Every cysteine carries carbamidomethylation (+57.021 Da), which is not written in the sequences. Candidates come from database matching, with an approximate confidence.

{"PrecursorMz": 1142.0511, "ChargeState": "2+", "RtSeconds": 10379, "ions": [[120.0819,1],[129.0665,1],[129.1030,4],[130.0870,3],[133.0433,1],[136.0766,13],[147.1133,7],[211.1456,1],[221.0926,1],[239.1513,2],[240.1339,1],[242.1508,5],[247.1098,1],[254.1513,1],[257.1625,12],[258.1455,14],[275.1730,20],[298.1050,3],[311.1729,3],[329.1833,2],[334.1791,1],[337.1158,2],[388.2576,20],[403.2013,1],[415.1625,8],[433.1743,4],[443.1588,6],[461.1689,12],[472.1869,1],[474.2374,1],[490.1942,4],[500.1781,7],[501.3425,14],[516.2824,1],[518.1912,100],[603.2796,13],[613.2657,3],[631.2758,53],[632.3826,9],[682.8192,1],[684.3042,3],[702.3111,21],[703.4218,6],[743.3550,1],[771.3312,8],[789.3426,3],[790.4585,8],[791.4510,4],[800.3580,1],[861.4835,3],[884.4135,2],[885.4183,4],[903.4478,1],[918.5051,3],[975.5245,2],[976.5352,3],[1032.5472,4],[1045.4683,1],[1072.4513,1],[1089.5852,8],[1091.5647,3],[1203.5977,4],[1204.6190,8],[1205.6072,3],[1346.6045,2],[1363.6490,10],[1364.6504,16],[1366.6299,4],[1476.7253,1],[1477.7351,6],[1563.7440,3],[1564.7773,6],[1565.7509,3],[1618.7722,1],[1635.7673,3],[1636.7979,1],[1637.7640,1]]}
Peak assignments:
- y1 +K, 147.1133
- y2 +Q, 275.1730
- y3 +I, 388.2576
- y4 +L, 501.3425
- y5 +M, 632.3826
- y6 +A, 703.4218
- y7 +S, 790.4585
- y8 +A, 861.4835
- y9 +G, 918.5051
- y10 +G, 975.5245
- y11 +G, 1032.5472
- y12 +G, 1089.5852
- y13 +N(deam), 1204.6190
- y14 +C, 1364.6504
- y14^2+, 682.8192
- y15 +I, 1477.7351
- y17 +AS, 1635.7673
- y19^2+ +GL, 903.4478
- y1-18, 129.1030
- y1-17, 130.0870
- y2-18, 257.1625
- y2-17, 258.1455
- y14-18, 1346.6045
- y17-17, 1618.7722
- b3-17, 298.1050
- b4-17, 461.1689
- b5-17, 518.1912
- b6-17, 631.2758
- b7-17, 702.3111
- b8-17, 789.3426
- internal GA, 129.0665
- internal YG, 221.0926
- internal IQ, 242.1508
- internal GLAS, 329.1833
- internal YGL, 334.1791
- internal SAML, 403.2013
- imm C(cam), 133.0433
- imm Y, 136.0766
Putative peptide: QGEYGLASICN(deam)GGGGASAMLIQK
Reliability: very likely
Other candidates: Q(deam)GEYGLASICNGGGGASAMLIQK, long shot
Too few site-determining ions to place the modification firmly.
Modified residues: deamidation on N11 | Molecular formula: C95H155N27O34S2 | Mass error: +9.0 ppm | Backbone bonds with an ion: 17 of 22 | Residues whose order the peaks leave open: Q1-Y4, G5-L6, A7-S8

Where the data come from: Organism: Homo sapiens. Sample details: method: Q Exactive, LC-MS/MS. Cleaved with trypsin. Ion dissociation was performed by HCD.